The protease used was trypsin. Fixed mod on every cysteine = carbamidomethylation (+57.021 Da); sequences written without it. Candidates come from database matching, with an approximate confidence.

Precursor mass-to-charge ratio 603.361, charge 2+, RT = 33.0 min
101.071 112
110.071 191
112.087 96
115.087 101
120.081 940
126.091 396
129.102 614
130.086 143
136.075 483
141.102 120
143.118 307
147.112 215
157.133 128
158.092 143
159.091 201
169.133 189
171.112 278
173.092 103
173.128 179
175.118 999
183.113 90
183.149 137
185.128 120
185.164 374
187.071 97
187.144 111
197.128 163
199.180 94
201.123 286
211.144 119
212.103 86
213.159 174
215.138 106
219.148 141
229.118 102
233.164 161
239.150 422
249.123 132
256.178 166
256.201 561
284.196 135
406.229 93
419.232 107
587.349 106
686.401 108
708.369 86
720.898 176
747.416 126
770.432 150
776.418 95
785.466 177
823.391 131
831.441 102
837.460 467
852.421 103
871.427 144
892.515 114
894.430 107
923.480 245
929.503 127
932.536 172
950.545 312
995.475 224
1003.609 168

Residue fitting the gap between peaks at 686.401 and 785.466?
The separation is 99.065, consistent with valine (V) at residue mass 99.068.

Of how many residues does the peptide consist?
10 residues in total.

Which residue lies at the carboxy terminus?
Arginine, written R.

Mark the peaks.
ion	m/z
imm R-NH3	112.09
imm F	120.08
imm Y	136.08
y1-NH3	158.09
y1	175.12
b2-NH3	239.15
b2	256.18
y7++	419.23
b6	686.40
b7	785.47
y7	837.46
b8	932.54
y8	950.55

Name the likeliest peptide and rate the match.
VRIPGYVFVR
Confidence in the match: 0.99
Competing matches: -

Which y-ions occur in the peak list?
y1, y7 and y8.